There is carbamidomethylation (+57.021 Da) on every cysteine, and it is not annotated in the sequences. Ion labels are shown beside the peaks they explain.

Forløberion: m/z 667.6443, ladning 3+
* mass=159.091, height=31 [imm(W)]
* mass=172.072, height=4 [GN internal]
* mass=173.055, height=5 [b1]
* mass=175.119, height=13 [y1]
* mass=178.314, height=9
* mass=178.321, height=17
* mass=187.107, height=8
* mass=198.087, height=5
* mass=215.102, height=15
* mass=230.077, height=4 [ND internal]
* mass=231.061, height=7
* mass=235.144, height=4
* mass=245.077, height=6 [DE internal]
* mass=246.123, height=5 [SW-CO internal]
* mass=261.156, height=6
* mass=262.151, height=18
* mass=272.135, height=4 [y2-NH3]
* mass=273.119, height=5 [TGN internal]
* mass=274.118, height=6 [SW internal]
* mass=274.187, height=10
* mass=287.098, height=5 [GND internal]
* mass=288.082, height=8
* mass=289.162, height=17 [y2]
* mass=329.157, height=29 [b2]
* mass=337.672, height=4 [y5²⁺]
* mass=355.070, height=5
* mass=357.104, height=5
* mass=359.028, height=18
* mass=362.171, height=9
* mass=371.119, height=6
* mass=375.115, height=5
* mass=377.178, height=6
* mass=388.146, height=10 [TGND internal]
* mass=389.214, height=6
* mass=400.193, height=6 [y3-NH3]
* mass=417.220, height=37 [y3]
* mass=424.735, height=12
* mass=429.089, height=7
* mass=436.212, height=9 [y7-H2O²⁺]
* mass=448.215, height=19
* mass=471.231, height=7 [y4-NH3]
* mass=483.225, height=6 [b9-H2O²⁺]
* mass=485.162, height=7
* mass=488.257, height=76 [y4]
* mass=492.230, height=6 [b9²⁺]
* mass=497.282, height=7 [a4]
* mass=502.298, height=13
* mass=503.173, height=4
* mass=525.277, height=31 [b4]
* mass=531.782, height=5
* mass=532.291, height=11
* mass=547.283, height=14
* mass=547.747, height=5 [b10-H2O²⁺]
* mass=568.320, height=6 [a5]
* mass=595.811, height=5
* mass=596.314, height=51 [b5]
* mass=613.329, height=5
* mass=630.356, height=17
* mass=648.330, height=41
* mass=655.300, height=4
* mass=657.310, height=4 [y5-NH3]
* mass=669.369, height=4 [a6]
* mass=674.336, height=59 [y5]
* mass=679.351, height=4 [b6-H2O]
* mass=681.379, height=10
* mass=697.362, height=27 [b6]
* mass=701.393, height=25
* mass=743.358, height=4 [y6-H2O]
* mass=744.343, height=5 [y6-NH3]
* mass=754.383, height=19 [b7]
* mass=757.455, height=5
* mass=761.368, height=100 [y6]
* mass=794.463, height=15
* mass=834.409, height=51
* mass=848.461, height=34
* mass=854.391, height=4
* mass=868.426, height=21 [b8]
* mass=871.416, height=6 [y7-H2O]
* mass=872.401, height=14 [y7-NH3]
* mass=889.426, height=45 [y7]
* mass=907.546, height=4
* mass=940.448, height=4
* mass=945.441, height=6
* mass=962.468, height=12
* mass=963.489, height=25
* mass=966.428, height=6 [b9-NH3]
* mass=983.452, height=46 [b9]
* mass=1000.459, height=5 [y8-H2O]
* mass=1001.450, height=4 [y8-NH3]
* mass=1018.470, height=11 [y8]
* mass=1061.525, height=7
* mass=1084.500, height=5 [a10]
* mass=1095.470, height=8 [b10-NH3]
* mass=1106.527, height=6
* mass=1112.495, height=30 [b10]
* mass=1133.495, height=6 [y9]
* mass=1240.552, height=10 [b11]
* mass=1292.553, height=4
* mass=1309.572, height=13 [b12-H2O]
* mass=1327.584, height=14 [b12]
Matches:
  [+43.0058]-ERPVATGNDEQSWAQNR [70%]
Observed mass: 1999.911 Da

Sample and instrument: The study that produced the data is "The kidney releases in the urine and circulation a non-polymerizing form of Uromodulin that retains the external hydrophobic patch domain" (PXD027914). Recorded for this sample: organism: Homo sapiens; method: Orbitrap Fusion Lumos, trypsin digest, EThcD. Protease for the digest: trypsin. The peptide ions were fragmented by HCD.